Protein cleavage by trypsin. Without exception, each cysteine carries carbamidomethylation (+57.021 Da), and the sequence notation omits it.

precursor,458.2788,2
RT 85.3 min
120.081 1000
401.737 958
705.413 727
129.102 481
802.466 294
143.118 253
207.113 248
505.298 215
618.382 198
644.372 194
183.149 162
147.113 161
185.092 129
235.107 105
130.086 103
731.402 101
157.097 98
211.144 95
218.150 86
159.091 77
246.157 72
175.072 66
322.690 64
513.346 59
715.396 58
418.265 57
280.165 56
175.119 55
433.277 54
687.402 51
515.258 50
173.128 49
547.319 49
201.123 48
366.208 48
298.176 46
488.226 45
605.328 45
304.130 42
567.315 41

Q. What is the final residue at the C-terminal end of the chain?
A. Lysine, K.

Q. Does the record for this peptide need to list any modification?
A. None to report.

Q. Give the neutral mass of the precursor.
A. The calculation (m/z − 1.00728) × 2 returns 914.543 Da.

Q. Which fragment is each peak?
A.
m/z 147.113: y1
m/z 218.150: y2
m/z 418.265: y4
m/z 505.298: y5
m/z 618.382: y6
m/z 705.413: y7
m/z 802.466: y8
m/z 401.737: y8^2
m/z 211.144: b2
m/z 298.176: b3
m/z 129.102: y1-H2O
m/z 130.086: y1-NH3
m/z 201.123: y2-NH3
m/z 687.402: y7-H2O
m/z 280.165: b3-H2O
m/z 567.315: b6-H2O
m/z 183.149: a2
m/z 157.097: internal PS-CO
m/z 175.072: internal SS
m/z 185.092: internal PS

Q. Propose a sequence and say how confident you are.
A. LPSLSSLAK (99%)

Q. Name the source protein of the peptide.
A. Low-density lipoprotein receptor-related protein 2 (Lrp2, A2ARV4), residues 4462 to 4470.